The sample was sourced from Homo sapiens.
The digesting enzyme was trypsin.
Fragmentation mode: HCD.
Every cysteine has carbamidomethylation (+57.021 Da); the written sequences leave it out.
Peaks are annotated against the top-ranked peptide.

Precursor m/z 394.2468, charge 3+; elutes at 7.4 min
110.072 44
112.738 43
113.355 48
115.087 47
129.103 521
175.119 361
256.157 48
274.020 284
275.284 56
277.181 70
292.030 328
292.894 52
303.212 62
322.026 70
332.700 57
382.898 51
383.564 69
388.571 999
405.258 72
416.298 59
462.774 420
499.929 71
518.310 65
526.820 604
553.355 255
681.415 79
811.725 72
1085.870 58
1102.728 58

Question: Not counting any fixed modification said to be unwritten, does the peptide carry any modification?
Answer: None to report.

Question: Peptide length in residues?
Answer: The peptide has 9 residues.

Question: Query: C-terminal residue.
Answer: Arginine, symbol R.

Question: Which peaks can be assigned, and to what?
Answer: 175.119 [y1] | 303.212 [y2] | 416.298 [y3] | 553.355 [y4] | 277.181 [y4²⁺] | 681.415 [y5] | 405.258 [y6²⁺] | 462.774 [y7²⁺] | 526.820 [y8²⁺] | 129.103 [b2²⁺] | 332.700 [y5-NH3²⁺] | 518.310 [y8-NH3²⁺] | 388.571 [parent-NH3³⁺] | 110.072 [imm(H)]

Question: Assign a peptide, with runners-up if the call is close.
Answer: KKDKQHLKR
Reliability: confident, 99%

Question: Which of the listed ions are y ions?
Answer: y1, y2, y3, y4, y5, y6, y7 and y8.

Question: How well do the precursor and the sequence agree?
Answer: A theoretical m/z of 394.2473 puts the error at -1.2 ppm.

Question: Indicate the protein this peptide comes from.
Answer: Cell division cycle 5-like protein (CDC5L, Q99459), residues 261 to 269.

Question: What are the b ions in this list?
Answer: b2.